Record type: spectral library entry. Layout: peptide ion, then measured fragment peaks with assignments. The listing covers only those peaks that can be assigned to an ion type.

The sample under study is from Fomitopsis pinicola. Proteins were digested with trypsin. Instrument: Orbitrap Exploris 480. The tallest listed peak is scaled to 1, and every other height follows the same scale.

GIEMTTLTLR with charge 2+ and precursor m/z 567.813
143.118: 1.00 = a2
171.113: 0.24 = b2
175.119: 0.26 = y1
300.156: 0.16 = b3
389.252: 0.22 = y3
603.381: 0.15 = y5
704.433: 0.29 = y6
835.464: 0.37 = y7
964.510: 0.40 = y8
Probability: 0.99

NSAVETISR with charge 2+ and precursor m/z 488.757
158.092: 0.06 = y1-NH3
174.087: 0.40 = a2
175.120: 0.25 = y1
184.073: 0.11 = b2-H2O
201.124: 0.08 = IS internal
202.082: 0.70 = b2
245.124: 0.11 = a3
255.109: 0.16 = b3-H2O
256.092: 0.14 = b3-NH3
262.149: 0.08 = y2
273.119: 0.41 = b3
375.237: 0.11 = y3
476.282: 0.48 = y4
587.315: 0.14 = y5-H2O
605.326: 0.99 = y5
686.381: 0.07 = y6-H2O
704.392: 1.00 = y6
775.434: 0.70 = y7
862.464: 0.11 = y8
Probability: 0.99